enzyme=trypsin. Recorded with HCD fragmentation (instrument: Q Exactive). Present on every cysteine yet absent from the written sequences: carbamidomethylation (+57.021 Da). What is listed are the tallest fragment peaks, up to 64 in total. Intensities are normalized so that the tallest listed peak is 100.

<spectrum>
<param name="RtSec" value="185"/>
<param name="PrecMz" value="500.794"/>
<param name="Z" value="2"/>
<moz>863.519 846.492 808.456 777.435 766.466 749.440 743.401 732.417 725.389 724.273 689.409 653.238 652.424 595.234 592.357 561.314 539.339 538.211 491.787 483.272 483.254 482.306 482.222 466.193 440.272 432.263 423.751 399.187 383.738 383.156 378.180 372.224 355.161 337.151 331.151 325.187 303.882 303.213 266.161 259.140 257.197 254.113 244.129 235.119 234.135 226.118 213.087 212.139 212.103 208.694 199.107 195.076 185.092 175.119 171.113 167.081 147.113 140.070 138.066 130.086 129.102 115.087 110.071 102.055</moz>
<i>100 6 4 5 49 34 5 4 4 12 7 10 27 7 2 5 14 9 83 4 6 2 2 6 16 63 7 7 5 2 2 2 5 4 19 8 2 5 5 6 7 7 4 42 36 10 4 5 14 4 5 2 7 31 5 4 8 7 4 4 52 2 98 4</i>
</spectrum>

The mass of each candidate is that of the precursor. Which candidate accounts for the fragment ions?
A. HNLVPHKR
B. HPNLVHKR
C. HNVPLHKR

The peptide is HPNLVHKR (B). Tally of matched b and y ions: 6 for A, 11 for B and 6 for C.

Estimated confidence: firm, 99%
What each peak is:
ion	m/z
y7	863.519
imm(H)	110.071
precursor-18^2	491.787
y7^2	432.263
y6	766.466
b2	235.119
y6-17	749.440
y1	175.119
y5	652.424
b3-18	331.151
y3	440.272
y4	539.339
int. PN	212.103
int. PNL	325.187
y7-17^2	423.751
int. PNLVHK	689.409
y7-17	846.492
y2	303.213
y6^2	383.738
b5	561.314
int. HK	266.161
b7-18	808.456